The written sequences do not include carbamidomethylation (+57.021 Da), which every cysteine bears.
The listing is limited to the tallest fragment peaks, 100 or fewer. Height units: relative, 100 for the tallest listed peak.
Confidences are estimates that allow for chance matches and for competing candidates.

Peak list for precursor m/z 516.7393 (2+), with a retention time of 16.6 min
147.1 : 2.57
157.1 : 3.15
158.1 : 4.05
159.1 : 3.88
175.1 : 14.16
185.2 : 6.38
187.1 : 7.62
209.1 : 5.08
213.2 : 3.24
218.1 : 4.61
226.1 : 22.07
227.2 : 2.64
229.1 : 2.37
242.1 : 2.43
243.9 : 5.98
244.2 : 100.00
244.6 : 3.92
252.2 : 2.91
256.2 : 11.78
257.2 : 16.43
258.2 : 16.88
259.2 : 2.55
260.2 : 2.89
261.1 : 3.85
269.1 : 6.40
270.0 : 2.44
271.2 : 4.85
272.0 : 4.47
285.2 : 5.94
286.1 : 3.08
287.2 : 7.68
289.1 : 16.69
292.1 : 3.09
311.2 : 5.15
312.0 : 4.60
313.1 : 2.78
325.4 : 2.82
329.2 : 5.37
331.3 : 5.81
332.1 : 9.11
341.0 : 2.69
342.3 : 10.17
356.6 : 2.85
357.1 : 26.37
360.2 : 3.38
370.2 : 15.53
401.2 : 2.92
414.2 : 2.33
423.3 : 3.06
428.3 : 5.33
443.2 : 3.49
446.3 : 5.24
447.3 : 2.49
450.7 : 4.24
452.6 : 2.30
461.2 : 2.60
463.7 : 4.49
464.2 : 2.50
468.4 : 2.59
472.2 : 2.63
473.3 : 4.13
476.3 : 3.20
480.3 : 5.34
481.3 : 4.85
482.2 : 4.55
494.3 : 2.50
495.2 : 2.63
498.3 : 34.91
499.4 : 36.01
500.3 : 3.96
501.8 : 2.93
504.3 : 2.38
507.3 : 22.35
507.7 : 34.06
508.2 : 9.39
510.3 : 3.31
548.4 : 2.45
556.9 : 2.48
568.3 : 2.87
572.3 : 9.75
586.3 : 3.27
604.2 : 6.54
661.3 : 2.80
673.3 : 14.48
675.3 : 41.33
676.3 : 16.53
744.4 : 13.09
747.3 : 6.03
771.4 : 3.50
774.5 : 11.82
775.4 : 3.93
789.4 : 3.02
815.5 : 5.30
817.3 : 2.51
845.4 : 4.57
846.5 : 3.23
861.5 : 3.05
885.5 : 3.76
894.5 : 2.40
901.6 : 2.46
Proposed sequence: CGAATGGDVPK
Estimated confidence: firm
Modified residues: only the fixed ones
Precursor error: -6.3 ppm
Share of listed intensity explained: 34%
Bonds covered: 7 of 10
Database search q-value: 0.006
Protein match: Uncharacterized protein (AB1Y20_014574, A0AB34ICF1)
Location: 44-54
Precursor neutral mass: 1031.464 Da
Ions assigned: y1+ 147.1 | y2+ 244.2 | y5++ 258.2 | y6+ 572.3 | y7+ 673.3 | y8+ 744.4 | y9+ 815.5 | b2+ 218.1 | b3+ 289.1 | b4+ 360.2 | b5+ 461.2 | b9+ 789.4 | y2-H2O+ 226.1 | b3-H2O+ 271.2 | b5-H2O+ 443.2 | b9-H2O+ 771.4 | a3+ 261.1 | a4+ 332.1 | precursor-H2O++ 507.7

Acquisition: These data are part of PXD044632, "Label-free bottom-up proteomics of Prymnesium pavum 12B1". The sample was obtained from Prymnesium parvum. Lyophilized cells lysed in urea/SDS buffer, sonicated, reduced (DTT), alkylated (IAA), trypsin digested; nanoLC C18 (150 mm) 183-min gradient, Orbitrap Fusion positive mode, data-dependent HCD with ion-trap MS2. Sample conditions: strain: 12B1; material: lyophilized cell pellet; extract: tryptic peptides (urea/SDS lysate). The protease here was trypsin. Data were collected with CID fragmentation on Orbitrap Fusion. Expect fragment mass errors of up to 0.5 m/z.